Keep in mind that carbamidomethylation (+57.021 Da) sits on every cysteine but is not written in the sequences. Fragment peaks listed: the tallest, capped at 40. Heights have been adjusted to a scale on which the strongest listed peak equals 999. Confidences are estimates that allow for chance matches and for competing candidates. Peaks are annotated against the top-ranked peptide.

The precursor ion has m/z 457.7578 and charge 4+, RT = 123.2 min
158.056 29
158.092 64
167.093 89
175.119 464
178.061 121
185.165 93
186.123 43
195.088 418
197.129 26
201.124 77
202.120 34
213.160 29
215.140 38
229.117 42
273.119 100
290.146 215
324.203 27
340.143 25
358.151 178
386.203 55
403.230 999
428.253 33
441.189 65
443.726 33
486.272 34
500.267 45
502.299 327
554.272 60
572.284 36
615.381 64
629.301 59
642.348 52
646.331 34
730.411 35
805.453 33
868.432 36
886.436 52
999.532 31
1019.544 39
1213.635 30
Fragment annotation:
- y1 +R, 175.119
- y2 +D, 290.146
- y3 +L, 403.230
- y3++, 202.120
- y4 +V, 502.299
- y5 +L, 615.381
- y6 +D, 730.411
- b2 +GH, 195.088
- b3 +Y, 358.151
- b5 +TI, 572.284
- b6 +G, 629.301
- b8 +KE, 886.436
- b8++, 443.726
- b9 +I, 999.532
- b9++, 500.267
- y1-NH3, 158.092
- y2-NH3, 273.119
- y3-NH3, 386.203
- b3-H2O, 340.143
- b4-H2O, 441.189
- b5-H2O, 554.272
- b8-H2O, 868.432
- a2, 167.093
- int IV-CO, 185.165
- int GK, 186.123
- int TI-H2O, 197.129
- int DL-CO, 201.124
- int IV, 213.160
- int TI, 215.140
- int DL, 229.117
- int IGKE, 428.253
Possible peptides:
1. GHYTIGKEIVDLVLDR | very high
Elemental formula: C82H134N22O25 | Share of listed intensity explained: 91% | Bonds covered: 12 of 15 | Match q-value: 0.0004 | Order not shown by the fragments: G1-H2, T4-I5, K7-E8

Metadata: Proteins were cut into peptides with trypsin. Note that the instrument was Q Exactive.